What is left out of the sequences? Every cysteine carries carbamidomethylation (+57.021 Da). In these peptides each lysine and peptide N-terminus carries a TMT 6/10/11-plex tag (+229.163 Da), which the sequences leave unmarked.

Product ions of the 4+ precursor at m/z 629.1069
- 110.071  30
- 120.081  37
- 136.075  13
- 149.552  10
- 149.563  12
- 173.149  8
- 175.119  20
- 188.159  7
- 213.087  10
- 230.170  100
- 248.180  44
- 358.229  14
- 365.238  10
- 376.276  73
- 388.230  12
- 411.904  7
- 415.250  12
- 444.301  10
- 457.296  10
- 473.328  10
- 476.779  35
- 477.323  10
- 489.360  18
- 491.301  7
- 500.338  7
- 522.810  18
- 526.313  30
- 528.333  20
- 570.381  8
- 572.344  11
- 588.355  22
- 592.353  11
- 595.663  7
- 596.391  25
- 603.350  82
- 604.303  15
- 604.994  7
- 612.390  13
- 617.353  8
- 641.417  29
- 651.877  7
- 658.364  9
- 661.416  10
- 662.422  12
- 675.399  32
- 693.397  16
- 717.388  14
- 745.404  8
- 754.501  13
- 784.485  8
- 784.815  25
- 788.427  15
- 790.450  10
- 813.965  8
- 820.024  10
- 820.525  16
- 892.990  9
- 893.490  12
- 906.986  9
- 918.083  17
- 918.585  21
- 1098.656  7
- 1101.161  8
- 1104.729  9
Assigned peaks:
m/z 175.119: y1
m/z 388.230: y3
m/z 604.303: y5
m/z 717.388: y6
m/z 788.427: y7
m/z 476.779: b4^2+
m/z 526.313: b5^2+
m/z 603.350: b7^2+
m/z 651.877: b8^2+
m/z 813.965: b11^2+
m/z 136.075: Imm-Y
m/z 230.170: whole tag
Peptide call: SKYDVPGPPLNVAITDVNR [confident]
Mods: only the fixed ones; Chemical formula: C107[13C]8H187N27[15N]2O33; Mass error: -2.8 ppm; Bond coverage: 10 of 18; Measured neutral mass: 2512.398 Da; Stretches of unproven order: S1-D4, P6-G7, P9-N11, T15-D16, V17-N18

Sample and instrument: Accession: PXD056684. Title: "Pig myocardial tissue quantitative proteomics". The sample was taken from Sus scrofa domesticus. Conditions of this sample: strain: Large White; material: myocardial tissue. The proteins were cleaved with trypsin. Instrument: Orbitrap Fusion; fragmentation: HCD.